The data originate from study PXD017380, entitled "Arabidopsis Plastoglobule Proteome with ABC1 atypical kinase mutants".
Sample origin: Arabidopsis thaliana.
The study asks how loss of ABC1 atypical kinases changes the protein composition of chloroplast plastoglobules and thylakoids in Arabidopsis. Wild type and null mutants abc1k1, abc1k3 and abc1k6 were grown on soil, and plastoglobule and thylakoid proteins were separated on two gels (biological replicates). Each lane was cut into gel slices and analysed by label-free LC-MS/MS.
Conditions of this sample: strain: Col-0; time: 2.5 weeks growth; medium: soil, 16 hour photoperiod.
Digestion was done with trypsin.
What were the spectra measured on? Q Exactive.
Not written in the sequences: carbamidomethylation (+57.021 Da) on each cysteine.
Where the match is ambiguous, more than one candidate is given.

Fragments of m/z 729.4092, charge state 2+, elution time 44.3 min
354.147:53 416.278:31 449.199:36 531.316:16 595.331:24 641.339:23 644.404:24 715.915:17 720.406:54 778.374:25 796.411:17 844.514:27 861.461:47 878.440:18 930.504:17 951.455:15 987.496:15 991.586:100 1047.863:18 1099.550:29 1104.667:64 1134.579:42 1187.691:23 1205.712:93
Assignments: y5 (531.32); y6 (644.40); y8 (844.51); y9 (991.59); y10 (1104.67); y11 (1205.71); b3 (354.15); b10 (1099.55); y11-H2O (1187.69); b7-H2O (796.41); p-H2O²⁺ (720.41)
Leading candidate: DHTIFSLIDGLVK
How sure: very high, 99%
Alternatives: none in contention
Modified residues: none
Elemental formula: C67H108N16O20
Calculated monoisotopic mass: 1456.7926 Da
Mass error: +7.7 ppm
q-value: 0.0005